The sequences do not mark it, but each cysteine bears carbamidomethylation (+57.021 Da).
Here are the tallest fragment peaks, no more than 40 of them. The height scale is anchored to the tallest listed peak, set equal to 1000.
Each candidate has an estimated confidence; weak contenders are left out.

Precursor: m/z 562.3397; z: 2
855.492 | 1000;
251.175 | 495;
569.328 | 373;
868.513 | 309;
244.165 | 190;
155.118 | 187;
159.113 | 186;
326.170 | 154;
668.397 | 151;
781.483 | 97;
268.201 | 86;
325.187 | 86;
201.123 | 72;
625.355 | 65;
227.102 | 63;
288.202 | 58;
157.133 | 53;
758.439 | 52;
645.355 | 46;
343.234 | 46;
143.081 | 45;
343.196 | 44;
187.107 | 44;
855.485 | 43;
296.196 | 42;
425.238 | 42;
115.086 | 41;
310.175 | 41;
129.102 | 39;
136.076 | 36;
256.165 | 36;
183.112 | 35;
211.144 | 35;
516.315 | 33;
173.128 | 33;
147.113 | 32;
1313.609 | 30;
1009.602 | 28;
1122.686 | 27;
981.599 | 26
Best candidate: AAISLVPEVPK
Conf.: secure, 99%
Modifications: none | Bond coverage: 8 of 10 | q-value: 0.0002 | Neutral mass: 1122.665 Da
Interpreted peaks:
mz,ion
147.113,y1
244.165,y2
343.234,y3
569.328,y5
668.397,y6
781.483,y7
868.513,y8
981.599,y9
143.081,b2
256.165,b3
343.196,b4
129.102,y1-H2O
325.187,b4-H2O
115.086,a2
326.170,int. VPE
425.238,int. VPEV

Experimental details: The protease used was trypsin. Mass spectrometer: Orbitrap Fusion Lumos.